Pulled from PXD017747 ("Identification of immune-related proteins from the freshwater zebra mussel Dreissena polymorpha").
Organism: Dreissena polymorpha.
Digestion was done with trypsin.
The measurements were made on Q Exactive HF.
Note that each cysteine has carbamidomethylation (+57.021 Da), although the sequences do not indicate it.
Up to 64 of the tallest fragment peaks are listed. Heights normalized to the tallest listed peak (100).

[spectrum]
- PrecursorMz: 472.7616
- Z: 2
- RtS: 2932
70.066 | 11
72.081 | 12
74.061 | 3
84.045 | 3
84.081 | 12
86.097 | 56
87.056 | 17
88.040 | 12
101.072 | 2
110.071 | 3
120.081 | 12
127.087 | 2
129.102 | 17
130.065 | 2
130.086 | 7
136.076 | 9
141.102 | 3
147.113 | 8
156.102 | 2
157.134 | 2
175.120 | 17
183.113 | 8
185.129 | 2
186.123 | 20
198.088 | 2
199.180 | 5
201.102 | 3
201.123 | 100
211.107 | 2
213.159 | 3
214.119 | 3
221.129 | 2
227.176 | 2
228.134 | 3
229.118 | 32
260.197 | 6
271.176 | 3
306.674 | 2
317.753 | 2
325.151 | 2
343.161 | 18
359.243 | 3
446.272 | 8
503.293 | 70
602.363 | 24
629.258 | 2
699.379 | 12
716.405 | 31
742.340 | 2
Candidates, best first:
#1 DLNVGSAIR [99%]
Formula: C39H69N13O14; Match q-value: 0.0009; From protein: Sushi, von Willebrand factor type A, EGF and pentraxin domain-containing protein 1 (DPMN_082572, A0A9D3Y9H7); Residues: 1785-1793; Observed mass: 943.509 Da; Order not shown by the fragments: D1-L2, A7-I8
Peak assignments: {"72.081": "immonium V", "86.097": "immonium L/I", "87.056": "immonium N", "88.040": "a1", "157.134": "internal AI-CO", "175.120": "y1", "185.129": "internal AI", "186.123": "internal NV-CO", "201.123": "a2", "211.107": "b2-H2O", "214.119": "internal NV", "228.134": "internal LN", "229.118": "b2", "271.176": "y2-NH3", "325.151": "b3-H2O", "343.161": "b3", "359.243": "y3", "446.272": "y4", "503.293": "y5", "602.363": "y6", "699.379": "y7-NH3", "716.405": "y7"}